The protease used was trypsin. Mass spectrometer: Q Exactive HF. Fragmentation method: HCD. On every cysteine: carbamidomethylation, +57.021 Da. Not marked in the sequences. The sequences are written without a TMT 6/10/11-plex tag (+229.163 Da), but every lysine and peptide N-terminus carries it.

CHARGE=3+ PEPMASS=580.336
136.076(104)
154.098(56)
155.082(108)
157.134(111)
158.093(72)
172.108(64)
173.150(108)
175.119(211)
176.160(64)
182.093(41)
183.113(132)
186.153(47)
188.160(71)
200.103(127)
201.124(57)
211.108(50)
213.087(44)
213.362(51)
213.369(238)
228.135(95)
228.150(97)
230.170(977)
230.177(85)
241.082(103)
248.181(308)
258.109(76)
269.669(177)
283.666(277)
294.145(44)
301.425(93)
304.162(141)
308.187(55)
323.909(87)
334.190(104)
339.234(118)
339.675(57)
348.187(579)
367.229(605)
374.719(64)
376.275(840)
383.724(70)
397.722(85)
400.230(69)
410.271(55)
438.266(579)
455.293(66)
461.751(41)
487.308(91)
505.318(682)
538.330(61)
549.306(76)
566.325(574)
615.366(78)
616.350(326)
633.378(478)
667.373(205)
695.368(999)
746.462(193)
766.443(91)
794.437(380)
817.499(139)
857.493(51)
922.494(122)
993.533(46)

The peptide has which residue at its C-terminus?
K, that is, lysine.

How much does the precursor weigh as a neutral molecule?
Computed: 1737.986 Da. Method: (m/z − 1.00728) × 3.

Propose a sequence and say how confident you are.
#1 HAQEVQALQEK (0.99)

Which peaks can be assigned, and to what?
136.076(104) ?
154.098(56) ?
155.082(108) ?
157.134(111) ?
158.093(72) ?
172.108(64) int(AQ-CO)
173.150(108) ?
175.119(211) ?
176.160(64) ?
182.093(41) ?
183.113(132) ?
186.153(47) ?
188.160(71) ?
200.103(127) int(AQ)
201.124(57) ?
211.108(50) ?
213.087(44) ?
213.362(51) ?
213.369(238) ?
228.135(95) int(VQ)
228.150(97) ?
230.170(977) whole tag
230.177(85) ?
241.082(103) ?
248.181(308) ?
258.109(76) int(QE)
269.669(177) ?
283.666(277) b(3)++
294.145(44) ?
301.425(93) ?
304.162(141) ?
308.187(55) y(3)-H2O++
323.909(87) ?
334.190(104) ?
339.234(118) a(1)
339.675(57) b(4)-NH3++
348.187(579) b(4)++
367.229(605) b(1)
374.719(64) ?
376.275(840) y(1)
383.724(70) ?
397.722(85) b(5)++
400.230(69) ?
410.271(55) a(2)
438.266(579) b(2)
455.293(66) ?
461.751(41) b(6)++
487.308(91) y(2)-H2O
505.318(682) y(2)
538.330(61) a(3)
549.306(76) ?
566.325(574) b(3)
615.366(78) y(3)-H2O
616.350(326) y(3)-NH3
633.378(478) y(3)
667.373(205) a(4)
695.368(999) b(4)
746.462(193) y(4)
766.443(91) a(5)
794.437(380) b(5)
817.499(139) y(5)
857.493(51) ?
922.494(122) b(6)
993.533(46) b(7)

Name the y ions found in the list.
y1, y2, y3, y4 and y5.

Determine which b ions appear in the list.
b1, b2, b3, b4, b5, b6 and b7.

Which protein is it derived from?
Cilium assembly protein DZIP1L (Dzip1l, Q499E4), residues 318 to 328.

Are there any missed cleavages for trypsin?
The peptide contains none.